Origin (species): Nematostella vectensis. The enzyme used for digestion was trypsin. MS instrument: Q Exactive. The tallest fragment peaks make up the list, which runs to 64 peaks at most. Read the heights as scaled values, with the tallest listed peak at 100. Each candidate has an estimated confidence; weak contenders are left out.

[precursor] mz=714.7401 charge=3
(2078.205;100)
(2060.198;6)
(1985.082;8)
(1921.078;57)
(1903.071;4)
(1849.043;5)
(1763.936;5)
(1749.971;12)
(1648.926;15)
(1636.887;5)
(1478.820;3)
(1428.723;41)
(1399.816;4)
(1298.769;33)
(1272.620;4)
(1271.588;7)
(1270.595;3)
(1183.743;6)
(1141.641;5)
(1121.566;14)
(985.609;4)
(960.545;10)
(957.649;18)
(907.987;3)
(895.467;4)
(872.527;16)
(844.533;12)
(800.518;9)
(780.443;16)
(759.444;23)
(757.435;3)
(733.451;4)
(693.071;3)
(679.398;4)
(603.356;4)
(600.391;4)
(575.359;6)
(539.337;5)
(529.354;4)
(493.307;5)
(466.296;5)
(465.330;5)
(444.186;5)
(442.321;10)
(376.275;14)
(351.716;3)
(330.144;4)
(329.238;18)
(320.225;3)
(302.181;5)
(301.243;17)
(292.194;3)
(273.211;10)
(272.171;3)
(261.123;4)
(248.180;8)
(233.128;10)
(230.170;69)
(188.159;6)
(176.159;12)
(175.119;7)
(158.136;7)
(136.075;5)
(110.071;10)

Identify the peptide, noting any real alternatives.
#1 [TMT6plex]-VLSAK[TMT6plex]PEDTGM[Oxidation]YK[TMT6plex] (99%)

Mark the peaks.
y(1) +K[TMT6plex] at 376.275, y(2) +Y at 539.337, b(1) +[TMT6plex]-V at 329.238, b(2) +L at 442.321, b(3) +S at 529.354, b(4) +A at 600.391, b(5) +K[TMT6plex] at 957.649, b(7) +PE at 1183.743, b(8) +D at 1298.769, b(9) +T at 1399.816, y(4)-CH4SO at 679.398, y(5)-CH4SO at 780.443, y(6)-CH4SO at 895.467, y(8)-CH4SO at 1121.566, y(9)-CH4SO at 1478.820, y(11)-CH4SO at 1636.887, y(12)-CH4SO at 1749.971, a(1) at 301.243, imm. Y at 136.075, whole tag at 230.170